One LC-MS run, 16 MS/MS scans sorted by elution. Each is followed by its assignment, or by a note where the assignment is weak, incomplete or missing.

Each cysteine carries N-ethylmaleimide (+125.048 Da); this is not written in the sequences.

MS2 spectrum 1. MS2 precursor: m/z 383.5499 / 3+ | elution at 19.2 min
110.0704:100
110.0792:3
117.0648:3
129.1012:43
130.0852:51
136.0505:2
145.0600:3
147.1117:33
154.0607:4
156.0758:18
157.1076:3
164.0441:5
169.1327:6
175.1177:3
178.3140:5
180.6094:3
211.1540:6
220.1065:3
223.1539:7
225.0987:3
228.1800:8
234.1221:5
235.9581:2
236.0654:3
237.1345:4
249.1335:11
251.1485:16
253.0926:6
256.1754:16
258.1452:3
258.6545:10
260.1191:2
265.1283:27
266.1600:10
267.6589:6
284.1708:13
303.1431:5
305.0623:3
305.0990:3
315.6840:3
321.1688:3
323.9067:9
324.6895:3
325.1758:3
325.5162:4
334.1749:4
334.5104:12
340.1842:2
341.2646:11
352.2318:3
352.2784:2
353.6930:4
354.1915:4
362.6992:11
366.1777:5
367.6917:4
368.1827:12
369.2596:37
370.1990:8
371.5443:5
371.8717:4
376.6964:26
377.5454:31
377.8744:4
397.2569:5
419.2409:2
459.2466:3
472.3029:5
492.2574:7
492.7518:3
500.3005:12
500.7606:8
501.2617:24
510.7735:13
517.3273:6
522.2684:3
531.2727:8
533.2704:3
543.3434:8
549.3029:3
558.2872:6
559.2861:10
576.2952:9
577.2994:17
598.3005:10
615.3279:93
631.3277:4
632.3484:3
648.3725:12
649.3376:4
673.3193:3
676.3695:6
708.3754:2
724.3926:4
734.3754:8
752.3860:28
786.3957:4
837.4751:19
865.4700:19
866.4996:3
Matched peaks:
- 147.1117: y1
- 284.1708: y2
- 397.2569: y3
- 267.6589: y4^2
- 649.3376: y5
- 325.1758: y5^2
- 256.1754: b2
- 369.2596: b3
- 500.3005: b4
- 615.3279: b5
- 752.3860: b6
- 376.6964: b6^2
- 865.4700: b7
- 129.1012: y1-H2O
- 130.0852: y1-NH3
- 266.1600: y2-H2O
- 631.3277: y5-H2O
- 352.2318: b3-NH3
- 598.3005: b5-NH3
- 734.3754: b6-H2O
- 367.6917: b6-H2O^2
- 368.1827: b6-NH3^2
- 228.1800: a2
- 341.2646: a3
- 472.3029: a4
- 724.3926: a6
- 837.4751: a7
- 377.5454: precursor-H2O^3
- 377.8744: precursor-NH3^3
- 223.1539: HI-CO internal
- 225.0987: DH-CO internal
- 251.1485: HI internal
- 253.0926: DH internal
- 366.1777: DHI internal
- 110.0704: imm H
Peptide matches:
1) RVLMDHIHK [99%]

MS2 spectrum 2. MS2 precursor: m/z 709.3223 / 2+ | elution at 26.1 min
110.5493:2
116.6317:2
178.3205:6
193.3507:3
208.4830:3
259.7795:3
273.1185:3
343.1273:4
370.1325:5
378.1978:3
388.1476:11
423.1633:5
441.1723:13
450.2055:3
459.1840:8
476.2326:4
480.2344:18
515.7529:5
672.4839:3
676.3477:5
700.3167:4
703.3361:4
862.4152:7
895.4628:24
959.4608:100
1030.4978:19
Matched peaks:
- 476.2326: y4
- 676.3477: y6
- 862.4152: y8
- 959.4608: y9
- 480.2344: y9^2
- 1030.4978: y10
- 515.7529: y10^2
- 388.1476: b5
- 459.1840: b6
- 895.4628: y9-CH4SO
- 370.1325: b5-H2O
- 441.1723: b6-H2O
- 700.3167: precursor-H2O^2
- 273.1185: GSGA internal
Peptide matches:
1) DGSGAAPADTVGM[Oxidation]PR [90%]

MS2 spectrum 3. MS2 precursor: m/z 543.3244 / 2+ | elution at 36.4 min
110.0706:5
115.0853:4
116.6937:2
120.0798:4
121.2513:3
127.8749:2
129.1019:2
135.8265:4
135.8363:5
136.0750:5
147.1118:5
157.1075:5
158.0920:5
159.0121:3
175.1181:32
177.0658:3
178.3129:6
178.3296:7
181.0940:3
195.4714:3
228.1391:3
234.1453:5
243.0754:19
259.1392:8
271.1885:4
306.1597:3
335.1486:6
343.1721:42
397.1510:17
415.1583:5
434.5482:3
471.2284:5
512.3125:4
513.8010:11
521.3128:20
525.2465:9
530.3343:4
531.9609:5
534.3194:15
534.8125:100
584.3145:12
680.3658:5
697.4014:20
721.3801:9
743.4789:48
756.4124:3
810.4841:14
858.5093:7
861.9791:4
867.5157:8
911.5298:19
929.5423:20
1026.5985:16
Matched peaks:
- 175.1181: y1
- 743.4789: y6
- 858.5093: y7
- 929.5423: y8
- 343.1721: b3
- 471.2284: b4
- 584.3145: b5
- 697.4014: b6
- 810.4841: b7
- 911.5298: b8
- 157.1075: y1-H2O
- 158.0920: y1-NH3
- 259.1392: y2-NH3
- 680.3658: b6-NH3
- 534.3194: precursor-H2O^2
- 534.8125: precursor-NH3^2
Peptide matches:
1) RADQILLTR [99%]

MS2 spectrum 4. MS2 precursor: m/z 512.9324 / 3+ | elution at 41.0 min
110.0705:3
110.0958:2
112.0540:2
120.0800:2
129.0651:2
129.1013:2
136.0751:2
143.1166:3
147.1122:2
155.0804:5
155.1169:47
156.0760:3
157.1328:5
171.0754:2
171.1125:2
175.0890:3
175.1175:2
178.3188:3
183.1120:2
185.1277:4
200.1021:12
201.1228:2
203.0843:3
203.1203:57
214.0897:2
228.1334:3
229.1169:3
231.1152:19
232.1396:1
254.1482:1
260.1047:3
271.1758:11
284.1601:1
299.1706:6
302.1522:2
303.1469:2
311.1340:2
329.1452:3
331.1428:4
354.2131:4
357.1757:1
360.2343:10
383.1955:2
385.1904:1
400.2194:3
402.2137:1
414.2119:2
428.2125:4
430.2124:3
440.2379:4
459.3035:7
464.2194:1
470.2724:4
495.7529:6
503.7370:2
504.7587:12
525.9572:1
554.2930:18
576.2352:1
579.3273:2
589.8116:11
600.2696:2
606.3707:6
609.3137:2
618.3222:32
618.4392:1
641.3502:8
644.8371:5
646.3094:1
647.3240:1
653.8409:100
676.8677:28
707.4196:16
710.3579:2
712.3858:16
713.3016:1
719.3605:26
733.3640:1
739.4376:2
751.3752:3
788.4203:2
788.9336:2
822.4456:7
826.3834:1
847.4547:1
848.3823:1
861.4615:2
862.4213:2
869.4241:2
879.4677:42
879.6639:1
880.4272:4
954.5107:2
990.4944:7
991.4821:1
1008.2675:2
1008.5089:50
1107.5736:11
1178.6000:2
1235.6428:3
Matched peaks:
- 147.1122: y1
- 360.2343: y3
- 459.3035: y4
- 606.3707: y5
- 707.4196: y6
- 354.2131: y6^2
- 822.4456: y7
- 879.4677: y8
- 440.2379: y8^2
- 1008.5089: y9
- 504.7587: y9^2
- 1107.5736: y10
- 554.2930: y10^2
- 589.8116: y11^2
- 1235.6428: y12
- 618.3222: y12^2
- 653.8409: y13^2
- 719.3605: y14^2
- 231.1152: b2
- 302.1522: b3
- 430.2124: b5
- 129.1013: y1-H2O
- 861.4615: y8-H2O
- 990.4944: y9-H2O
- 991.4821: y9-NH3
- 495.7529: y9-H2O^2
- 609.3137: y12-H2O^2
- 644.8371: y13-H2O^2
- 710.3579: y14-H2O^2
- 203.1203: a2
- 402.2137: a5
- 129.0651: AG internal
- 143.1166: AV-CO internal
- 171.1125: AV internal
- 175.0890: MA-CO internal
- 200.1021: AGA internal
- 201.1228: VE-CO internal
- 203.0843: MA internal
- 228.1334: GAV internal
- 229.1169: VE internal
- 260.1047: MAG internal
- 299.1706: AGAV internal
- 331.1428: MAGA internal
- 357.1757: GAVE internal
- 120.0800: imm F
Peptide matches:
1) VMAGAVEGDTFVGRK [99%]

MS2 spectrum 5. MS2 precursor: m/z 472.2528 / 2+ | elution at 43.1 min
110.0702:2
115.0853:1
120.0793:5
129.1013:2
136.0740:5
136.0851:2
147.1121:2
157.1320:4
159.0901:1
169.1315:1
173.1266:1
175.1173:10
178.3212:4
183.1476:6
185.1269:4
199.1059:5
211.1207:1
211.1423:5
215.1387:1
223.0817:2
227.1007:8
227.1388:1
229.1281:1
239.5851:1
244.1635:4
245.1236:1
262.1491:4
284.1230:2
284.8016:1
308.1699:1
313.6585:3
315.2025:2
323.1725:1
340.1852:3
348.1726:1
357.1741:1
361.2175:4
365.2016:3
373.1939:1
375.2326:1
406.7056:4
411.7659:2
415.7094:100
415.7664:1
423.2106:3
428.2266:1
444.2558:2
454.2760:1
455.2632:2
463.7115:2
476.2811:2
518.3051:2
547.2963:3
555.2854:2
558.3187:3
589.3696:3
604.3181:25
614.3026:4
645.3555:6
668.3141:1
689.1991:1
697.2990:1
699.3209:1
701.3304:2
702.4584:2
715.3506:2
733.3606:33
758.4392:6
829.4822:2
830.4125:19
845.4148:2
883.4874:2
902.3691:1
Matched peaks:
- 175.1173: y1
- 262.1491: y2
- 361.2175: y3
- 547.2963: y4
- 604.3181: y5
- 733.3606: y6
- 830.4125: y7
- 415.7094: y7^2
- 211.1423: b2
- 340.1852: b3
- 245.1236: y2-NH3
- 715.3506: y6-H2O
- 406.7056: y7-H2O^2
- 183.1476: a2
- 199.1059: PE-CO internal
- 227.1007: PE internal
- 284.1230: PEG internal
- 159.0901: imm W
Peptide matches:
1) LPEGWVSR [99%]

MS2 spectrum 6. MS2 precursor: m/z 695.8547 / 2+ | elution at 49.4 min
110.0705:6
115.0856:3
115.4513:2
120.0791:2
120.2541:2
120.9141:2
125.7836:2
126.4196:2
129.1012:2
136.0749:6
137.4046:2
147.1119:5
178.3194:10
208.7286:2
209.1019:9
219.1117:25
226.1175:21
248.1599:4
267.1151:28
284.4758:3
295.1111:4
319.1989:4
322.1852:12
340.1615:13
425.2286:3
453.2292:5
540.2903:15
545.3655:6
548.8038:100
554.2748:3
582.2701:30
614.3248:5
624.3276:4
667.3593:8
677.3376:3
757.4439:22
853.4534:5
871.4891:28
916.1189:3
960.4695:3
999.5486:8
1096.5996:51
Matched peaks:
- 147.1119: y1
- 248.1599: y2
- 319.1989: y3
- 545.3655: y5
- 757.4439: y7
- 871.4891: y8
- 999.5486: y9
- 1096.5996: y10
- 548.8038: y10^2
- 614.3248: y11^2
- 295.1111: b2
- 129.1012: y1-H2O
- 322.1852: y6-NH3^2
- 540.2903: y10-NH3^2
- 267.1151: a2
- 226.1175: PQ internal
- 340.1615: PQN internal
- 136.0749: imm Y
Peptide matches:
1) YMPQNPDLIATK [99%]

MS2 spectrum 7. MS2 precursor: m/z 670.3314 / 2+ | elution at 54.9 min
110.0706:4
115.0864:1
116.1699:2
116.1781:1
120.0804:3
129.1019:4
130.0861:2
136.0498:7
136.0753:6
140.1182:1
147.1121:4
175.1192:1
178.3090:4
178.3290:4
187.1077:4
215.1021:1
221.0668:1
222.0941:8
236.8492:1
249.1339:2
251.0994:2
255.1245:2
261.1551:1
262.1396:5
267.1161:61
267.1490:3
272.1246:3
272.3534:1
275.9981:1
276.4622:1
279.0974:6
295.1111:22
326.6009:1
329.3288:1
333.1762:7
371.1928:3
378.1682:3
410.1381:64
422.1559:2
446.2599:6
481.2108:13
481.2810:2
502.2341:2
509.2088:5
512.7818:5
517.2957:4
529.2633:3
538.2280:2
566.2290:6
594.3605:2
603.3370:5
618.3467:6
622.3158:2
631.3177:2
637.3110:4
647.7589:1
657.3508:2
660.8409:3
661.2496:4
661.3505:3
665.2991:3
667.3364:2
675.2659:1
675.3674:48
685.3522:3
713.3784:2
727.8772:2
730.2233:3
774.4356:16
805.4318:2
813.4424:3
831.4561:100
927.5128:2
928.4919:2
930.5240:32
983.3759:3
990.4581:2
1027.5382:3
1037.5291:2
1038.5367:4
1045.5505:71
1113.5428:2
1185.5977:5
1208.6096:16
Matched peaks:
- 147.1121: y1
- 262.1396: y2
- 333.1762: y3
- 446.2599: y4
- 517.2957: y5
- 618.3467: y6
- 675.3674: y7
- 774.4356: y8
- 831.4561: y9
- 930.5240: y10
- 1045.5505: y11
- 1208.6096: y12
- 295.1111: b2
- 410.1381: b3
- 509.2088: b4
- 566.2290: b5
- 665.2991: b6
- 129.1019: y1-H2O
- 130.0861: y1-NH3
- 657.3508: y7-H2O
- 813.4424: y9-H2O
- 1027.5382: y11-H2O
- 267.1161: a2
- 481.2108: a4
- 187.1077: DV-CO internal
- 215.1021: DV internal
- 272.1246: DVG internal
- 279.0974: YD internal
- 371.1928: DVGV internal
- 378.1682: YDV internal
- 136.0753: imm Y
Peptide matches:
1) MYDVGVGTALADK [99%]

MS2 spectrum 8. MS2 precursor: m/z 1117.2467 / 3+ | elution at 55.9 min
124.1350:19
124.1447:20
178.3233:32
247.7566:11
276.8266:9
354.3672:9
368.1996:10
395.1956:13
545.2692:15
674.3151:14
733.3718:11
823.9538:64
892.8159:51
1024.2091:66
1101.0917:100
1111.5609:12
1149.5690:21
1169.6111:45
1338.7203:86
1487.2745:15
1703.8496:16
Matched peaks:
- 823.9538: y15^2
- 1101.0917: y21^2
- 1169.6111: y22^2
- 1338.7203: y25^2
- 1487.2745: y28^2
- 1024.2091: y29^3
- 545.2692: b6
- 674.3151: b7
- 1149.5690: b11
- 1703.8496: b17
- 1111.5609: precursor-NH3^3
- 395.1956: PPAE internal
Peptide matches:
1) [Gln->pyro-Glu]-QPAPPAEPLQHPAGSIEPPATRPVQTPTQPTR [60%]

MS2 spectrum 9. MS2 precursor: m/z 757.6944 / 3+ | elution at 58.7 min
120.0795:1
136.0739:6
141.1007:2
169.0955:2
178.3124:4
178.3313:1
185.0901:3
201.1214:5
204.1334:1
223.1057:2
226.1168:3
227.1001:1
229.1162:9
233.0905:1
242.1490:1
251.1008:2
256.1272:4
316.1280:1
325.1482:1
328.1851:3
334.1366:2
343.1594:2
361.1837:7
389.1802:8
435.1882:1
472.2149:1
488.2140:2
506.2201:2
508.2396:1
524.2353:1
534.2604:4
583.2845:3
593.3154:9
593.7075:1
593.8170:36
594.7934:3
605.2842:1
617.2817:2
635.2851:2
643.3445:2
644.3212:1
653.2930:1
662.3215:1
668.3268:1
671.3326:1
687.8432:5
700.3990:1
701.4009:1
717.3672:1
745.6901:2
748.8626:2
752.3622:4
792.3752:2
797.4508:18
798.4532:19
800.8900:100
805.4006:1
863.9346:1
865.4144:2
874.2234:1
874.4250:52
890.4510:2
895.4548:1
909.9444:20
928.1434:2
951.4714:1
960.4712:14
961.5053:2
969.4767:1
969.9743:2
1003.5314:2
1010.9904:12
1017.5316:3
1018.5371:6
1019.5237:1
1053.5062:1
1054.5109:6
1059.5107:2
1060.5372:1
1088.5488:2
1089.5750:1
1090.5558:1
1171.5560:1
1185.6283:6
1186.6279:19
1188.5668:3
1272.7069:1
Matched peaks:
- 1188.5668: y11
- 594.7934: y11^2
- 644.3212: y12^2
- 687.8432: y13^2
- 752.3622: y14^2
- 800.8900: y15^2
- 874.4250: y16^2
- 909.9444: y17^2
- 1010.9904: y19^2
- 1054.5109: y20^2
- 251.1008: b2
- 524.2353: b5
- 1171.5560: y11-NH3
- 792.3752: y15-NH3^2
- 865.4144: y16-H2O^2
- 951.4714: y18-H2O^2
- 233.0905: b2-H2O
- 334.1366: b3-H2O
- 435.1882: b4-H2O
- 506.2201: b5-H2O
- 653.2930: b6-H2O
- 223.1057: a2
- 227.1001: PE internal
- 120.0795: imm F
- 136.0739: imm Y
Peptide matches:
1) YSTTAFPESVPMVSEEGGARR [98%]

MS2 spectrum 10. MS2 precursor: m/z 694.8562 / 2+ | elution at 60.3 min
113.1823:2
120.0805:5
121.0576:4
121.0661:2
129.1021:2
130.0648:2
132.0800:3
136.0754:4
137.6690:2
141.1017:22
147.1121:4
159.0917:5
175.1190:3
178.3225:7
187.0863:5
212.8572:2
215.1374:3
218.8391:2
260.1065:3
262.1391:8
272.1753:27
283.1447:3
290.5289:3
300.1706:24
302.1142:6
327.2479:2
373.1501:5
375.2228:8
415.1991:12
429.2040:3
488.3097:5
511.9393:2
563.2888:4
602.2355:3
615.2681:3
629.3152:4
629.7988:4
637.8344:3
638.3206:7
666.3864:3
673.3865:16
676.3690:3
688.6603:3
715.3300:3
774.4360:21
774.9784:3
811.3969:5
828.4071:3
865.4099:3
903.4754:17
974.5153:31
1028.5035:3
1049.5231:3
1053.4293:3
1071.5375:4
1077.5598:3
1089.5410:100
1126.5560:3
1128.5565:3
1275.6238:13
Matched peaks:
- 147.1121: y1
- 262.1391: y2
- 375.2228: y3
- 488.3097: y4
- 673.3865: y6
- 774.4360: y7
- 903.4754: y8
- 974.5153: y9
- 1089.5410: y10
- 1275.6238: y11
- 638.3206: y11^2
- 300.1706: b2
- 415.1991: b3
- 615.2681: b5
- 129.1021: y1-H2O
- 1071.5375: y10-H2O
- 629.3152: y11-H2O^2
- 629.7988: y11-NH3^2
- 272.1753: a2
- 302.1142: WD internal
- 373.1501: WDA internal
- 159.0917: imm W
Peptide matches:
1) IWDAETGQLLDK [99%]

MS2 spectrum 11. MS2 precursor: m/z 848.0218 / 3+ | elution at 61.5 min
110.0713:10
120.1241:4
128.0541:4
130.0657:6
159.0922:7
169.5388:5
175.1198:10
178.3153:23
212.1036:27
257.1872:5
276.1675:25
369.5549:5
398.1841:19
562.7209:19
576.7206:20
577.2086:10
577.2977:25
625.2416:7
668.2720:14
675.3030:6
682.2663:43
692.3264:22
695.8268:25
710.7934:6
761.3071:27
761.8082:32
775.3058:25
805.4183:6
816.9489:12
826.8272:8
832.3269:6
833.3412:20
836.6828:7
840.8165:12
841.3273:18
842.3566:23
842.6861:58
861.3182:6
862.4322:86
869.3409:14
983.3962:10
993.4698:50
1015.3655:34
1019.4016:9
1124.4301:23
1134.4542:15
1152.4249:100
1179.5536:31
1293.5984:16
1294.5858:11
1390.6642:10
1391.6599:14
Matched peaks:
- 175.1198: y1
- 276.1675: y2
- 577.2977: y5
- 692.3264: y6
- 805.4183: y7
- 862.4322: y8
- 993.4698: y9
- 1179.5536: y10
- 1293.5984: y11
- 1390.6642: y12
- 695.8268: y12^2
- 1015.3655: b7
- 1152.4249: b8
- 576.7206: b8^2
- 625.2416: b9^2
- 682.2663: b10^2
- 775.3058: b11^2
- 840.8165: b12^2
- 869.3409: b13^2
- 983.3962: b15^2
- 675.3030: y6-NH3
- 1124.4301: a8
- 842.3566: precursor-NH3^3
- 212.1036: PN internal
- 398.1841: PNW internal
- 110.0713: imm H
- 159.0922: imm W
- 842.6861: precursor-NH3^3 13C
- 1391.6599: y12 13C
Peptide matches:
1) CSGCREEHPNWMGIDATETR [99%]

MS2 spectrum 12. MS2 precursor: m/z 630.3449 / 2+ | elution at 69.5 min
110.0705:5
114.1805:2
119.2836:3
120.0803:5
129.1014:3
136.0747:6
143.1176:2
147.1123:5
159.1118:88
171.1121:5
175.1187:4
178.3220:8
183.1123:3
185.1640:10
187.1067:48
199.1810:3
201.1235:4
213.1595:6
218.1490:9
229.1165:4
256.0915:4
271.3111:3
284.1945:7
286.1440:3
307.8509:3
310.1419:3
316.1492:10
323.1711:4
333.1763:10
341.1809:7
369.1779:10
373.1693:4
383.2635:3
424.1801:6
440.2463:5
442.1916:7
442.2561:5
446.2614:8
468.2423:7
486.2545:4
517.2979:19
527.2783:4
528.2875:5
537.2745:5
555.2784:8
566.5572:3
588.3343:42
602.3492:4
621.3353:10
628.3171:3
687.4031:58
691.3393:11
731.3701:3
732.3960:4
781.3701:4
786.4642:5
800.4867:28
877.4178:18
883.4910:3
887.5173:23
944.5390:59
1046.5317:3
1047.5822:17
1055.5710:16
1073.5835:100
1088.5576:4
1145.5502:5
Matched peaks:
- 147.1123: y1
- 218.1490: y2
- 333.1763: y3
- 446.2614: y4
- 517.2979: y5
- 588.3343: y6
- 687.4031: y7
- 800.4867: y8
- 887.5173: y9
- 944.5390: y10
- 1073.5835: y11
- 187.1067: b2
- 316.1492: b3
- 373.1693: b4
- 129.1014: y1-H2O
- 201.1235: y2-NH3
- 1055.5710: y11-H2O
- 528.2875: y11-H2O^2
- 442.1916: b5-H2O
- 555.2784: b6-H2O
- 159.1118: a2
- 621.3353: precursor-H2O^2
- 143.1176: VA-CO internal
- 171.1121: VA internal
- 185.1640: IV-CO internal
- 213.1595: IV internal
- 229.1165: VE internal
- 284.1945: IVA internal
Peptide matches:
1) SVEGSIVAALDAK [99%]

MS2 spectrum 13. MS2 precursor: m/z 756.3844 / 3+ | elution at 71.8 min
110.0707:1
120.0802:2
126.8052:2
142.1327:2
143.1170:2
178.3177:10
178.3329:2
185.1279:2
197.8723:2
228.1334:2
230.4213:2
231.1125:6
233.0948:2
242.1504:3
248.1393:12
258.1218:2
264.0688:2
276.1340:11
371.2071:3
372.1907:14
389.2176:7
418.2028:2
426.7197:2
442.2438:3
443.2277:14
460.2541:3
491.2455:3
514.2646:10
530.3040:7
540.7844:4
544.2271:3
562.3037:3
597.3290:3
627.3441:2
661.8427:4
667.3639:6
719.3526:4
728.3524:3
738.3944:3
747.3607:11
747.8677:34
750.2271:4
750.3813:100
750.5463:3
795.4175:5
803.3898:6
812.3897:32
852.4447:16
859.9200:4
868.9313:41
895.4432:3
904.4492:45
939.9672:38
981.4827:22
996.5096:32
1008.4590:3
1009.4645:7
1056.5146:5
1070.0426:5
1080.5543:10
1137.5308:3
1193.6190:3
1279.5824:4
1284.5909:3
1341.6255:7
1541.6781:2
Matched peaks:
- 530.3040: y5
- 667.3639: y6
- 738.3944: y7
- 795.4175: y8
- 852.4447: y9
- 426.7197: y9^2
- 981.4827: y10
- 491.2455: y10^2
- 1080.5543: y11
- 540.7844: y11^2
- 661.8427: y13^2
- 719.3526: y14^2
- 747.8677: y15^2
- 812.3897: y16^2
- 868.9313: y17^2
- 904.4492: y18^2
- 939.9672: y19^2
- 996.5096: y20^2
- 1070.0426: y21^2
- 276.1340: b2
- 389.2176: b3
- 460.2541: b4
- 803.3898: y16-H2O^2
- 859.9200: y17-H2O^2
- 895.4432: y18-H2O^2
- 258.1218: b2-H2O
- 371.2071: b3-H2O
- 372.1907: b3-NH3
- 442.2438: b4-H2O
- 443.2277: b4-NH3
- 514.2646: b5-NH3
- 627.3441: b6-NH3
- 248.1393: a2
- 750.3813: precursor-H2O^3
- 185.1279: LA internal
- 110.0707: imm H
- 120.0802: imm F
Peptide matches:
1) QFLAALEGDELVEGGAHGQGLR [99%]

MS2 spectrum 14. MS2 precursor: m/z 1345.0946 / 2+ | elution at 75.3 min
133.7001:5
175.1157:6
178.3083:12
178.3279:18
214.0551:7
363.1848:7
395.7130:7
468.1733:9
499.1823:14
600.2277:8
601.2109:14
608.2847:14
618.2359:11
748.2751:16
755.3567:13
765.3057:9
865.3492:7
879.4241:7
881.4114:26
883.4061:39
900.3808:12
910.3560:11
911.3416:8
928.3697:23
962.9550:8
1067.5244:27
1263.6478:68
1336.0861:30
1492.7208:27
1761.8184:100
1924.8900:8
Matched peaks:
- 175.1157: y1
- 608.2847: y6
- 755.3567: y7
- 883.4061: y8
- 1067.5244: y10
- 1263.6478: y12
- 1492.7208: y15
- 1761.8184: y18
- 881.4114: y18^2
- 1924.8900: y19
- 962.9550: y19^2
- 618.2359: b6
- 765.3057: b7
- 928.3697: b8
- 600.2277: b6-H2O
- 601.2109: b6-NH3
- 748.2751: b7-NH3
- 910.3560: b8-H2O
- 911.3416: b8-NH3
- 1336.0861: precursor-H2O^2
Peptide matches:
1) QGDTTDFYPGDGGDPVAIQFSGSMAR [90%]

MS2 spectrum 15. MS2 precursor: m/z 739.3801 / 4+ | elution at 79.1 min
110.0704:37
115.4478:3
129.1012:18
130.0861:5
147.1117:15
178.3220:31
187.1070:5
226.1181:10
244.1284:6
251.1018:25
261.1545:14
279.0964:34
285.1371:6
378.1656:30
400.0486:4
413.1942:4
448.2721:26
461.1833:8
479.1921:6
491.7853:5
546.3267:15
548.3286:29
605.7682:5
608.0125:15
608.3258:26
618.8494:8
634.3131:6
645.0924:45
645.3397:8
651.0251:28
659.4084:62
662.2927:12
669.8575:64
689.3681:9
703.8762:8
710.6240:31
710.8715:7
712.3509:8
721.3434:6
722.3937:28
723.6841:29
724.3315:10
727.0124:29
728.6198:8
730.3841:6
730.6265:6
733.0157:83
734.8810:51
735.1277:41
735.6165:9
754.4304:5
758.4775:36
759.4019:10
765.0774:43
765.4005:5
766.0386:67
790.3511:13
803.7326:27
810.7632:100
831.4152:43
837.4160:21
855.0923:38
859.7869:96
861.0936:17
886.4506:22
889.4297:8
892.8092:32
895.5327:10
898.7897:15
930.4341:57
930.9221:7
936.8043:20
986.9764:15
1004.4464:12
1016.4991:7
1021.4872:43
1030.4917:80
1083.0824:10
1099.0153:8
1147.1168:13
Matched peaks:
- 147.1117: y1
- 261.1545: y2
- 546.3267: y5
- 659.4084: y6
- 758.4775: y7
- 895.5327: y8
- 448.2721: y8^2
- 491.7853: y9^2
- 548.3286: y10^2
- 754.4304: y14^2
- 608.0125: y17^3
- 651.0251: y18^3
- 689.3681: y19^3
- 1083.0824: y20^2
- 722.3937: y20^3
- 1147.1168: y21^2
- 765.0774: y21^3
- 810.7632: y22^3
- 859.7869: y23^3
- 645.0924: y23^4
- 892.8092: y24^3
- 669.8575: y24^4
- 710.6240: y25^4
- 279.0964: b2
- 378.1656: b3
- 662.2927: b5
- 790.3511: b6
- 889.4297: b7
- 1004.4464: b8
- 724.3315: b12^2
- 930.4341: b16^2
- 986.9764: b17^2
- 1030.4917: b18^2
- 1099.0153: b19^2
- 733.0157: b19^3
- 766.0386: b20^3
- 803.7326: b21^3
- 837.4160: b22^3
- 861.0936: b23^3
- 898.7897: b24^3
- 936.8043: b25^3
- 129.1012: y1-H2O
- 130.0861: y1-NH3
- 244.1284: y2-NH3
- 1021.4872: b18-H2O^2
- 251.1018: a2
- 734.8810: precursor-H2O^4
- 735.1277: precursor-NH3^4
- 285.1371: FH internal
- 413.1942: FHQ internal
- 110.0704: imm H
- 645.3397: y23^4 13C
- 710.8715: y25^4 13C
Peptide matches:
1) DYVFHQVDETGRPVTDLSHVLTALNK [65%]
2) DYVFHQVDETGRPVTDLSHVITALNK [35%]
Leucine and isoleucine cannot be told apart here.

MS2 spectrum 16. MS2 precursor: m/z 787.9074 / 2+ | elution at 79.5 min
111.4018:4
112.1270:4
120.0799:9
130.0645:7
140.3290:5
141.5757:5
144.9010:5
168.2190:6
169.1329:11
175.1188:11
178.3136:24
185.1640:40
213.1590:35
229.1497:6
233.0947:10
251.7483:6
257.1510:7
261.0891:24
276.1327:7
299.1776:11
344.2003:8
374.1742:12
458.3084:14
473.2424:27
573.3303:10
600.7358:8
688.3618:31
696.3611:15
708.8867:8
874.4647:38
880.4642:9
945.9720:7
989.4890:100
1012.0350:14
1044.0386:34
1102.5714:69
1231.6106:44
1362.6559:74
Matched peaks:
- 175.1188: y1
- 458.3084: y4
- 573.3303: y5
- 688.3618: y6
- 874.4647: y8
- 989.4890: y9
- 1102.5714: y10
- 1231.6106: y11
- 1362.6559: y12
- 213.1590: b2
- 344.2003: b3
- 473.2424: b4
- 185.1640: a2
- 233.0947: ME-CO internal
- 261.0891: ME internal
- 374.1742: IME internal
Peptide matches:
1) VIMELDSVDDVIAR [99%]

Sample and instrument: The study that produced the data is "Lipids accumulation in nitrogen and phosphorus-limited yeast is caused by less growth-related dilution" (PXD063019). Species in the dataset: Yarrowia lipolytica and Rhodotorula toruloides. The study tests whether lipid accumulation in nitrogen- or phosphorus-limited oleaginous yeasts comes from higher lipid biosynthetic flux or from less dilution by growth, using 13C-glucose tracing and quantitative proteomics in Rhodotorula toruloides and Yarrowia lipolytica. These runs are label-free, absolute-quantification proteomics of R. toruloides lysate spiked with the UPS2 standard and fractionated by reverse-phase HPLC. Conditions of this sample: strain: IFO0880; material: cells; method: label-free data-dependent acquisition, Orbitrap Fusion Lumos. Proteins were subjected to digestion with trypsin. Tandem mass spectra were obtained by HCD.